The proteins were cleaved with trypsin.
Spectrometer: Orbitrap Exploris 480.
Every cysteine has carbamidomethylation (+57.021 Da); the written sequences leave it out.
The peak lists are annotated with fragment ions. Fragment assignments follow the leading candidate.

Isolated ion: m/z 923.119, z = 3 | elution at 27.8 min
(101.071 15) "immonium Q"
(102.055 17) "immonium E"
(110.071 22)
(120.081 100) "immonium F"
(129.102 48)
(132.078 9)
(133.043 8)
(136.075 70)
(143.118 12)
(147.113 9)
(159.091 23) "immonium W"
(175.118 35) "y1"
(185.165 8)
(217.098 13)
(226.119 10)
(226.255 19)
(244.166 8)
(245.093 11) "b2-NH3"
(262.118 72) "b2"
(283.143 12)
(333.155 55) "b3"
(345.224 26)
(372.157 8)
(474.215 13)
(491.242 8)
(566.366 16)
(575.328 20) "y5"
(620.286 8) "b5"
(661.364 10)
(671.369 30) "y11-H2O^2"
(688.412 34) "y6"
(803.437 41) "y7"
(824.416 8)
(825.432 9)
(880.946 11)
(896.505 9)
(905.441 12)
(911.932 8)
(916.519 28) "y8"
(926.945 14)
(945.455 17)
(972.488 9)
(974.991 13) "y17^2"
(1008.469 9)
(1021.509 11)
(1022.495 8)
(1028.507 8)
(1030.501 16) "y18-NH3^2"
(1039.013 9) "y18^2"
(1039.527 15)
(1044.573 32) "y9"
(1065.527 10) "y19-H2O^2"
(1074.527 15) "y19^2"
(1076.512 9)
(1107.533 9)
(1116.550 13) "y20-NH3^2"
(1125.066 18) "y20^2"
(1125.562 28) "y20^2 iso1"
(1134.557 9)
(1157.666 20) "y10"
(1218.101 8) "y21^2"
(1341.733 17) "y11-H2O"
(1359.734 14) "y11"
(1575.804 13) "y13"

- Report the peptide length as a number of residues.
  24 residues in total.

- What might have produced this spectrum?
  1. FNAWTAQTNSASEW[+15.9949]LQIDLGSQKR, 90%

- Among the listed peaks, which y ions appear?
  y1, y5, y6, y7, y8, y9, y10, y11, y13, y17, y18, y19, y20 and y21.

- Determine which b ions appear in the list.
  b2, b3 and b5.

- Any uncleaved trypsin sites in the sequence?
  It contains 1, located after K23.